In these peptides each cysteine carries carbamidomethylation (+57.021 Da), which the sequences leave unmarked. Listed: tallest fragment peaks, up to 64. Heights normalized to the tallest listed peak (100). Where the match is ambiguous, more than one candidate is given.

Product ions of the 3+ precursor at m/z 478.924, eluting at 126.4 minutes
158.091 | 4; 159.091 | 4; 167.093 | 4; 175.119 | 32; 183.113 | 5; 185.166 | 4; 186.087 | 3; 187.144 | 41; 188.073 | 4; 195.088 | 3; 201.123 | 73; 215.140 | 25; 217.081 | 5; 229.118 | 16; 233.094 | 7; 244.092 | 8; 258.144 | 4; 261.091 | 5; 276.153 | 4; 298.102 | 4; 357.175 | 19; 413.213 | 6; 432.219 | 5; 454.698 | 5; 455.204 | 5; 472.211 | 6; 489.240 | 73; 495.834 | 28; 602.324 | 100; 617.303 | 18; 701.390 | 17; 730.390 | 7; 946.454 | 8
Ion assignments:
175.119: y1
432.219: y3
489.240: y4
602.324: y5
701.390: y6
215.140: b2
158.091: y1-NH3
472.211: y4-NH3
187.144: a2
186.087: GQ internal
244.092: DQ internal
357.175: LDQ internal
Candidate: TILDQYVIGQER
How sure: high
Modified residues: none
Formula: C63H103N17O21
Calculated monoisotopic mass: 1433.7514 Da
Intensity explained: 60%
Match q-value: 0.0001
Species: Pseudomonas aeruginosa
Measured neutral mass: 1433.750 Da
Likely interfering peptide: DLMESELFGHEK (3+), giving b2 229.118, y2 276.153, y3 413.213, y5 617.303, y6 730.390, y8 946.454

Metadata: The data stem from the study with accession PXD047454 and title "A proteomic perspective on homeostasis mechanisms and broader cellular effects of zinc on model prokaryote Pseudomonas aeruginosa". Derived from Pseudomonas aeruginosa PAO1. The digesting enzyme was trypsin. Spectra were acquired on Q Exactive.